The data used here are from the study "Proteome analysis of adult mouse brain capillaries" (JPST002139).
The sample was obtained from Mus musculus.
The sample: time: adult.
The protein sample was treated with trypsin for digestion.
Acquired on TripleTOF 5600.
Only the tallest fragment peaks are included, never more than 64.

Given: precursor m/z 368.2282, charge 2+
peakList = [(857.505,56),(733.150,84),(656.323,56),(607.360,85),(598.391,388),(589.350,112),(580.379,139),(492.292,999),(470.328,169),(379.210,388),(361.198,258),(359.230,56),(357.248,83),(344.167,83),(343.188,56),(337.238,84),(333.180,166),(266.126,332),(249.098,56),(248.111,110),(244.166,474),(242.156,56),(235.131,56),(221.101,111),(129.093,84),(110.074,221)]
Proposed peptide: GLHALPK, fair
Measured neutral mass: 734.442 Da
Peaks accounted for: {"492.292": "b5", "244.166": "y2", "379.210": "b4", "361.198": "b4-H2O", "110.074": "imm(H)", "589.350": "b6", "357.248": "y3", "359.230": "precursor-H2O++"}